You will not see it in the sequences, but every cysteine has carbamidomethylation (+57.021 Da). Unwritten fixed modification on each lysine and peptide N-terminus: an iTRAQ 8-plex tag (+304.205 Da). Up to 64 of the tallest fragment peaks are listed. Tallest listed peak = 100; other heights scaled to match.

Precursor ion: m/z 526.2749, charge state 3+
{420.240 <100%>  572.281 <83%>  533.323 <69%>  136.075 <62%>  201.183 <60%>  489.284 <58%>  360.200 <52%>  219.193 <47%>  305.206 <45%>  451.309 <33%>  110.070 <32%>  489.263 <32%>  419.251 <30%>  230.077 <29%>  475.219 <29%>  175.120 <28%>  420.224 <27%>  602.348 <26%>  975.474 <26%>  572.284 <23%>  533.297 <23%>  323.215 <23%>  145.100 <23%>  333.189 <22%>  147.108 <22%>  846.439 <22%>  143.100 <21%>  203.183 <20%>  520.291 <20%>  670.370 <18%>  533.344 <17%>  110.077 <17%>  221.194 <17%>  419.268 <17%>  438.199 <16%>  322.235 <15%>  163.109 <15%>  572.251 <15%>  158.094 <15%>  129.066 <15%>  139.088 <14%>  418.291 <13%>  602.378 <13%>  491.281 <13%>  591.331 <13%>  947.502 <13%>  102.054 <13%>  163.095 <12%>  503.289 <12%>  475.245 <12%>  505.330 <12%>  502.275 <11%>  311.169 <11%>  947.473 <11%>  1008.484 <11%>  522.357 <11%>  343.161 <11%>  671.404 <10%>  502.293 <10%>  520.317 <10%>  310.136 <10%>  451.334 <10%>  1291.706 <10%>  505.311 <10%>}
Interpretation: DLPSEEIGVGTR
Estimated confidence: 99%
PTMs: only the fixed ones
Elemental formula: C60[13C]7H113N18[15N]O24
Theoretical neutral mass: 1575.8411 Da
Bond coverage: 8 of 11
Residues the ladder does not order: S4-E5, G8-V9, G10-T11
Peaks accounted for: 102.054 [imm E] | 158.094 [y1-NH3] | 175.120 [y1] | 333.189 [y3] | 420.240 [b1] | 489.284 [y5] | 505.330 [a2] | 520.291 [precursor-H2O+++] | 533.323 [b2] | 602.378 [a3] | 846.439 [b5] | 947.473 [y9] | 947.502 [a6] | 975.474 [b6]

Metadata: Sample from Arachis hypogaea. Sample details: run type: fraction series; material: shell; extract: high-pH reversed-phase peptide fraction; itraq channels: mixed treatment conditions. Proteins were proteolysed with trypsin. Note that the instrument was TripleTOF 5600.